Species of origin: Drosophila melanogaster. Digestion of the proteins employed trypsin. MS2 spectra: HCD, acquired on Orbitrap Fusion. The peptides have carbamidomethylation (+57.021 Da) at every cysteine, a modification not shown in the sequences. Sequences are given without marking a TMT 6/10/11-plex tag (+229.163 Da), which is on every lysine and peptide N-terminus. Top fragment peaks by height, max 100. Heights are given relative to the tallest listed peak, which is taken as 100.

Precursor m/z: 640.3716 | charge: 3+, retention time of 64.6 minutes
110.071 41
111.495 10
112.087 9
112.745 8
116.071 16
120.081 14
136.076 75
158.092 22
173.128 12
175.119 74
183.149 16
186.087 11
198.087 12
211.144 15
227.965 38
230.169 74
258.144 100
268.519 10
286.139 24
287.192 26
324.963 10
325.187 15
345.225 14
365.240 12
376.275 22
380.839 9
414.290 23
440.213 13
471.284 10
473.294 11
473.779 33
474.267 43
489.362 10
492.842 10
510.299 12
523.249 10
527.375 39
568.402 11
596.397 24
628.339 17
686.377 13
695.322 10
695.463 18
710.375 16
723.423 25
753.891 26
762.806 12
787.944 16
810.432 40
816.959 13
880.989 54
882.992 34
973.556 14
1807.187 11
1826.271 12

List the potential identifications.
GPLVVYDKDEGLR (confidence 0.99)

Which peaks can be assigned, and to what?
112.087  imm(R-NH3)
136.076  imm(Y)
158.092  y1-NH3
175.119  y1
230.169  tag ion
287.192  b1
345.225  y3
473.779  y6++
474.267  y4
568.402  a4
596.397  b4
695.463  b5
723.423  b9++
787.944  b10++
816.959  y12++
973.556  b7

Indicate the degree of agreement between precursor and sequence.
m/z (calc) = 640.3716; error = 0.0 ppm.